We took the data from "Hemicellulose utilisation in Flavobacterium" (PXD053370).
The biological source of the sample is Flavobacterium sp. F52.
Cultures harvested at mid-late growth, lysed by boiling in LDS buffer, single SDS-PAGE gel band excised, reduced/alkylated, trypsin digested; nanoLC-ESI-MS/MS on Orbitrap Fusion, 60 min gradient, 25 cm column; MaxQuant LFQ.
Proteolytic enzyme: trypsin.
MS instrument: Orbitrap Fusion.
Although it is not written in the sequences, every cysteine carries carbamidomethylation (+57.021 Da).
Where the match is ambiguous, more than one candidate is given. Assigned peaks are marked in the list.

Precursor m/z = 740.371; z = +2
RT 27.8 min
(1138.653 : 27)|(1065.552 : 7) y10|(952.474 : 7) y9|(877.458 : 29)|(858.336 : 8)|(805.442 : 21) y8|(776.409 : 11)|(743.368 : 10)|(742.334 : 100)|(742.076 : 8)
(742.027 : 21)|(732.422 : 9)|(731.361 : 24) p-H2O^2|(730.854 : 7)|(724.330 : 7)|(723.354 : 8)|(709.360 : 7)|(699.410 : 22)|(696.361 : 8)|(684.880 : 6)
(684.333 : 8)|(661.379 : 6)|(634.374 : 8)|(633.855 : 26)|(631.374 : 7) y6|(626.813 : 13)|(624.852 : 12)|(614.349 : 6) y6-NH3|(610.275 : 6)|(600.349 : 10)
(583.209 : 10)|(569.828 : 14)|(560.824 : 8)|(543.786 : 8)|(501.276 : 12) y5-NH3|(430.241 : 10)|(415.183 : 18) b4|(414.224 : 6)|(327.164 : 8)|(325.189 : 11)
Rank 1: IDGELM[+15.9949]SSLGNSIK
Estimated confidence: 90%
PTMs: oxidation on M6
Formula: C61H106N16O24S
Matched intensity: 18%
Backbone bonds with an ion: 4 of 13
Measured neutral mass: 1478.727 Da
Order not fixed by the main ion series: I1-E4, L9-K14